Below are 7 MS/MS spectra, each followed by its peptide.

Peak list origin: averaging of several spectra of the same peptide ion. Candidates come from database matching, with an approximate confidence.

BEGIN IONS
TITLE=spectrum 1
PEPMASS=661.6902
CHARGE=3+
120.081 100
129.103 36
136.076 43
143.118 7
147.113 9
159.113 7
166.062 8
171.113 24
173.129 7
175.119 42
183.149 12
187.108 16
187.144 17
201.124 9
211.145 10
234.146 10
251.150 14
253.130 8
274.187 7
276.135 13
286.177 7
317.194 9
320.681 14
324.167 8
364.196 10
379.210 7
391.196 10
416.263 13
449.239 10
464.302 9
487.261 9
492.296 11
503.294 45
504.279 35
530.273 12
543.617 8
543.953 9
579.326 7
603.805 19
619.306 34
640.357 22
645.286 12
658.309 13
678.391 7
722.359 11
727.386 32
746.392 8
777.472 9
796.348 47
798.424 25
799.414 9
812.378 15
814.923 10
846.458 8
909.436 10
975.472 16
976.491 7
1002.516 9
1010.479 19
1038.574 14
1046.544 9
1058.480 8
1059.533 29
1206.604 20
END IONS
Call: IGAIHSVVFGGFASHSVAAR
ID confidence: 99%
From protein: Propionate--CoA ligase (prpE, P77495)
Assigned peaks:
* 120.081 = imm(F)
* 503.294 = y5
* 175.119 = y1
* 727.386 = y7
* 1059.533 = y11
* 798.424 = y8
* 171.113 = b2
* 640.357 = y6
* 1206.604 = y12
* 603.805 = y12++
* 187.108 = internal-SV
* 1038.574 = b11
* 251.150 = internal-IH
* 320.681 = y6++
* 276.135 = internal-GFA
* 416.263 = y4
* 530.273 = y11++
* 492.296 = b5
* 814.923 = y16++
* 364.196 = y7++
* 464.302 = a5
* 1002.516 = y10
* 799.414 = y8 isotope
* 317.194 = y3
* 324.167 = internal-HSV
* 746.392 = y15++
* 159.113 = internal-SV-CO
* 379.210 = internal-GAIH
* 579.326 = b6
* 678.391 = b7
* 143.118 = a2
* 286.177 = internal-SVV

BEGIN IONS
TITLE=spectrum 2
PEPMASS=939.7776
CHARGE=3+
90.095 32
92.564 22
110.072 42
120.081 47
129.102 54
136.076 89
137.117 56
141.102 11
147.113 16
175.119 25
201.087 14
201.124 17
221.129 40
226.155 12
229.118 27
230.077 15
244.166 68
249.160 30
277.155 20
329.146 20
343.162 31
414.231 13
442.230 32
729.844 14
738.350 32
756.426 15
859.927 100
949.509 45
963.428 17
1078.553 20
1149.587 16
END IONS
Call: IDNVLVC[Carbamidomethyl]PN[Deamidated]SN[Deamidated]CISHAEPVSSSFAVR
ID confidence: 90%
From protein: Aspartate carbamoyltransferase regulatory chain (pyrI, P0A7F3)
Assigned peaks:
* 120.081 = imm(F)
* 949.509 = y9
* 110.072 = imm(H)
* 442.230 = b4
* 343.162 = b3
* 229.118 = b2
* 175.119 = y1
* 1078.553 = y10
* 329.146 = internal-DNV
* 201.124 = a2
* 1149.587 = y11
* 414.231 = a4

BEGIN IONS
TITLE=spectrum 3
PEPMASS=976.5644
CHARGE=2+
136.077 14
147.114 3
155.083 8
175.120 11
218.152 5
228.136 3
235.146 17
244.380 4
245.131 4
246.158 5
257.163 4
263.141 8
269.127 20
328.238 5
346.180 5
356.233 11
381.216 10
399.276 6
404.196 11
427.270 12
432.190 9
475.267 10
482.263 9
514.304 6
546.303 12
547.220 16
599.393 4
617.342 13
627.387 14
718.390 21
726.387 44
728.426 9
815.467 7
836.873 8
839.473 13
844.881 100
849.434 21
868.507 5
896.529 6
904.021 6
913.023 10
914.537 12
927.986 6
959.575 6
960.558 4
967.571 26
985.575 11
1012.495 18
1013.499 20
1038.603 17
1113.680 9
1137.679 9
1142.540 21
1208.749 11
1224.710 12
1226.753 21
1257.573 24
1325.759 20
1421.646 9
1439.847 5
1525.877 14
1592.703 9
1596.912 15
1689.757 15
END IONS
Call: KGAVASLTSVAKLPFTYAK
ID confidence: 99%
From protein: PFL-like enzyme TdcE (tdcE, P42632)
Assigned peaks:
* 726.387 = y6
* 967.571 = y8
* 1226.753 = b13
* 1325.759 = y12
* 1038.603 = y9
* 1596.912 = y15
* 1525.877 = y14
* 627.387 = b7
* 136.077 = imm(Y)
* 839.473 = y7
* 427.270 = b5
* 914.537 = b10
* 1224.710 = y11
* 356.233 = b4
* 1208.749 = b13-H2O
* 985.575 = b11
* 381.216 = y3
* 482.263 = y4
* 1113.680 = b12
* 1137.679 = y10
* 815.467 = b9
* 514.304 = b6
* 896.529 = b10-H2O
* 399.276 = a5
* 328.238 = a4
* 346.180 = internal-PFT
* 218.152 = y2
* 599.393 = a7
* 245.131 = internal-PF
* 257.163 = b3
* 147.114 = y1
* 228.136 = internal-GAV

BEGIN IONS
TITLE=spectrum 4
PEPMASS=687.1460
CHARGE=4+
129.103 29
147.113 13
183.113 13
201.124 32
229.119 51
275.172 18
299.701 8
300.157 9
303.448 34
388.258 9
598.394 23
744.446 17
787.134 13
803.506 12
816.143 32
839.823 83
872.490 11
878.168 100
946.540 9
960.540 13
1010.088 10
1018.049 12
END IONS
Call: IDASQGRPSIDLLRALIAQEPLLGAK
ID confidence: 90%
From protein: Penicillin-binding protein activator LpoA (lpoA, P45464)
Assigned peaks:
* 878.168 = y25+++
* 839.823 = y24+++
* 229.119 = b2
* 201.124 = a2
* 816.143 = y23+++
* 129.103 = y1-H2O
* 598.394 = y6
* 275.172 = y3
* 744.446 = y21+++
* 787.134 = y22+++
* 147.113 = y1
* 803.506 = y15++
* 388.258 = y4
* 300.157 = b3
* 299.701 = y6++

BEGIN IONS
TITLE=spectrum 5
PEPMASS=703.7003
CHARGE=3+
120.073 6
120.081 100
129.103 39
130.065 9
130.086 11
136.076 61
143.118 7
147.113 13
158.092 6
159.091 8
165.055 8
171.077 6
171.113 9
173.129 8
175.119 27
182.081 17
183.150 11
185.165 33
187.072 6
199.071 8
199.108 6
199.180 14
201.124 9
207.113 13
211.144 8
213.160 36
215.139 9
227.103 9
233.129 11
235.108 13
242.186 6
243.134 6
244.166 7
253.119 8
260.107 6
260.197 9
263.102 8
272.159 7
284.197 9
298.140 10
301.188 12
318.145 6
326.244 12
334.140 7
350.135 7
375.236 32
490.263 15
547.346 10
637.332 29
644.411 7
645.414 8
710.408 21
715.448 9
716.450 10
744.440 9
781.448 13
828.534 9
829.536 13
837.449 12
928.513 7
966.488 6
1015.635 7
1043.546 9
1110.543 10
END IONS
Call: IVIVAN[Deamidated]GAPYGSESLFN[Deamidated]SLR
ID confidence: 90%
From protein: Protein YchN (ychN, P0AB52)
Assigned peaks:
* 120.081 = imm(F)
* 136.076 = imm(Y)
* 213.160 = b2
* 185.165 = a2
* 375.236 = y3
* 637.332 = y5
* 175.119 = y1
* 490.263 = y4
* 235.108 = internal-FN[Deamidated]-CO
* 326.244 = b3
* 837.449 = y7
* 1110.543 = y10
* 201.124 = internal-SL
* 171.113 = internal-VA
* 284.197 = internal-IVA
* 263.102 = internal-FN[Deamidated]
* 173.129 = internal-SL-CO
* 143.118 = internal-VA-CO
* 350.135 = internal-FN[Deamidated]S
* 966.488 = y8
* 187.072 = internal-AN[Deamidated]
* 158.092 = y1-NH3
* 318.145 = internal-PYG

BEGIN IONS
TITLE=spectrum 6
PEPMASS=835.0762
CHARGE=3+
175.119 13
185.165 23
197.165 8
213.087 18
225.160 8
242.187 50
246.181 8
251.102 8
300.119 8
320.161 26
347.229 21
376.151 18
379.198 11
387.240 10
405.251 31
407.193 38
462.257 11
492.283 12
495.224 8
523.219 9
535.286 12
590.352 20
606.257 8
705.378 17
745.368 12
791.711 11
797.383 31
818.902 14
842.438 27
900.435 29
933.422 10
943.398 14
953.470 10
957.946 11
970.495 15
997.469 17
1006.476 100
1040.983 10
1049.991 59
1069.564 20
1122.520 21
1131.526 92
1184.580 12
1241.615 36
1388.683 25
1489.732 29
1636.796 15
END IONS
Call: IKYSPDYFTFGDVQHDKDTVK
ID confidence: 99%
From protein: Glucans biosynthesis protein G (mdoG, P33136)
Assigned peaks:
* 1006.476 = y17++
* 1131.526 = y19++
* 1049.991 = y18++
* 242.187 = b2
* 1241.615 = y11
* 405.251 = b3
* 797.383 = y20+++
* 1489.732 = y13
* 900.435 = y15++
* 842.438 = y7
* 1388.683 = y12
* 1122.520 = y19-H2O++
* 347.229 = y3
* 590.352 = y5
* 1069.564 = y9
* 376.151 = internal-PDY
* 213.087 = internal-PD
* 997.469 = b8-NH3
* 705.378 = y6
* 1636.796 = y14
* 970.495 = y8
* 818.902 = y14++
* 535.286 = y9++
* 745.368 = y13++
* 492.283 = b4
* 957.946 = y16++
* 462.257 = y4
* 379.198 = internal-KYS
* 953.470 = y8-NH3
* 1040.983 = y18-H2O++
* 387.240 = b3-H2O
* 523.219 = internal-PDYF
* 251.102 = internal-YS
* 246.181 = y2
* 300.119 = internal-SPD
* 225.160 = b2-NH3

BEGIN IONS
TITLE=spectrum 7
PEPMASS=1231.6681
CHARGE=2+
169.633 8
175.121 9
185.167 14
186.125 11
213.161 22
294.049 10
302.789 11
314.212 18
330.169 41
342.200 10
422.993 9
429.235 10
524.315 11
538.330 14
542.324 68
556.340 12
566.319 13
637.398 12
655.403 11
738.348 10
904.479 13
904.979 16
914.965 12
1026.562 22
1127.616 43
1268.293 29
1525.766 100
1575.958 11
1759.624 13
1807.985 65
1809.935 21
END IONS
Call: IVTLDIPGKPWDTPQLAAELER
ID confidence: 90%
From protein: Ribosomal RNA large subunit methyltransferase H (rlmH, P0A8I8)
Assigned peaks:
* 1525.766 = y13
* 542.324 = b5
* 1807.985 = y16
* 1127.616 = y10
* 330.169 = internal-TLD
* 1026.562 = y9
* 213.161 = b2
* 314.212 = b3
* 904.979 = y16++ isotope
* 185.167 = a2
* 566.319 = internal-PGKPW
* 904.479 = y16++
* 637.398 = b6-H2O
* 655.403 = b6
* 524.315 = b5-H2O
* 186.125 = internal-GK
* 429.235 = internal-VTLD
* 342.200 = internal-LDI
* 175.121 = y1

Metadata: Sample origin: Escherichia coli. Precursor fragmentation: HCD.